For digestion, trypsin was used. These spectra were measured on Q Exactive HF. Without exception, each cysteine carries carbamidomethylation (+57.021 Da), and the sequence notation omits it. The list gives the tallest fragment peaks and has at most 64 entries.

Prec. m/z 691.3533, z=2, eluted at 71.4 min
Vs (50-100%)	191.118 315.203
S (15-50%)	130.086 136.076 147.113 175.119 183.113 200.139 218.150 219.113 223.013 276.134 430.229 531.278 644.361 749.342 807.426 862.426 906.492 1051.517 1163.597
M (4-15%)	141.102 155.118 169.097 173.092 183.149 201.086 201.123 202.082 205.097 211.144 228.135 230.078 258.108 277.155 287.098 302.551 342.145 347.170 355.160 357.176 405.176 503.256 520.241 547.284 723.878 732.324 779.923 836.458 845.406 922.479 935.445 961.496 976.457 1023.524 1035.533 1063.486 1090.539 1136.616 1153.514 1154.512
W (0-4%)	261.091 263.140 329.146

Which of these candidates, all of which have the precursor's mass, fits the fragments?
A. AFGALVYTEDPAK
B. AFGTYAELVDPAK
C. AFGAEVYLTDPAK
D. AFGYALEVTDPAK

Candidate C: AFGAEVYLTDPAK. Looking at matched b and y ions, we get 9 for A, 7 for B, 13 for C and 8 for D.

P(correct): 99%
Fragment annotation:
ion	m/z
y3	315.203
a2	191.118
b3	276.134
y7	807.426
y2-H2O	200.139
y11	1163.597
y8	906.492
Imm-Y	136.076
y1	147.113
y5	531.278
b2	219.113
y4	430.229
y6	644.361
y2	218.150
y1-NH3	130.086
int. GAE	258.108
y9	1035.533
y2-NH3	201.123
int. PA-CO	141.102
int. PA	169.097
int. AE	201.086
int. FG	205.097
int. FGAE	405.176
int. YL	277.155
int. GAEV	357.176
b4	347.170
int. AE-CO	173.092
int. VY	263.140